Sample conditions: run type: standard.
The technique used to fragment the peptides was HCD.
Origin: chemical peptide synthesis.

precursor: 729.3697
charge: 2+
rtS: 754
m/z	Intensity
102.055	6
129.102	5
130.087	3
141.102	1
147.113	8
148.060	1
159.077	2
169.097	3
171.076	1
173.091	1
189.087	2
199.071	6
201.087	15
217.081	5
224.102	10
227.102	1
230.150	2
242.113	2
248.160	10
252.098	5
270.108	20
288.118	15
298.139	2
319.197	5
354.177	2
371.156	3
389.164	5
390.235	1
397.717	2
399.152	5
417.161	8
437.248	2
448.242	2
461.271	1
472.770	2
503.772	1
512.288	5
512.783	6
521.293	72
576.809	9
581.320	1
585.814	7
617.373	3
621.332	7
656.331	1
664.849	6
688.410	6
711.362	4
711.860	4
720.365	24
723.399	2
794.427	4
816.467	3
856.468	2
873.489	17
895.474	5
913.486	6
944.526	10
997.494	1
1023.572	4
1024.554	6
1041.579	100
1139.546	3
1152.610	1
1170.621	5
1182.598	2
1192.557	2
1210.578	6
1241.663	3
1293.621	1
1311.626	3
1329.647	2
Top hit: ESAEPAGQARAAATK
Match probability: 99%
Lower-ranked matches: none
Mods: none | Calculated monoisotopic mass: 1456.7270 Da | Precursor error: -1.5 ppm | Bonds covered: 14 of 14 | Observed mass: 1456.725 Da | Order not shown by the fragments: none
What each peak is:
* 102.055 = a1
* 129.102 = y1-H2O
* 130.087 = y1-NH3
* 141.102 = int PA-CO
* 147.113 = y1
* 159.077 = int SA
* 169.097 = int PA
* 173.091 = int AT
* 189.087 = a2
* 199.071 = b2-H2O
* 201.087 = int AE
* 217.081 = b2
* 227.102 = int EP
* 230.150 = y2-H2O
* 248.160 = y2
* 270.108 = b3-H2O
* 288.118 = b3
* 298.139 = int AEP
* 319.197 = y3
* 354.177 = int PAGQ
* 389.164 = a4
* 390.235 = y4
* 399.152 = b4-H2O
* 417.161 = b4
* 437.248 = y9++
* 461.271 = y5
* 472.770 = y10++
* 512.288 = y11-H2O++
* 512.783 = y11-NH3++
* 521.293 = y11++
* 576.809 = y12-H2O++
* 585.814 = y12++
* 617.373 = y6
* 621.332 = y13++
* 656.331 = y14-NH3++
* 664.849 = y14++
* 688.410 = y7
* 720.365 = prec-H2O++
* 816.467 = y8
* 856.468 = y9-NH3
* 873.489 = y9
* 944.526 = y10
* 1023.572 = y11-H2O
* 1024.554 = y11-NH3
* 1041.579 = y11
* 1139.546 = b12
* 1152.610 = y12-H2O
* 1170.621 = y12
* 1210.578 = b13
* 1241.663 = y13
* 1293.621 = b14-H2O
* 1311.626 = b14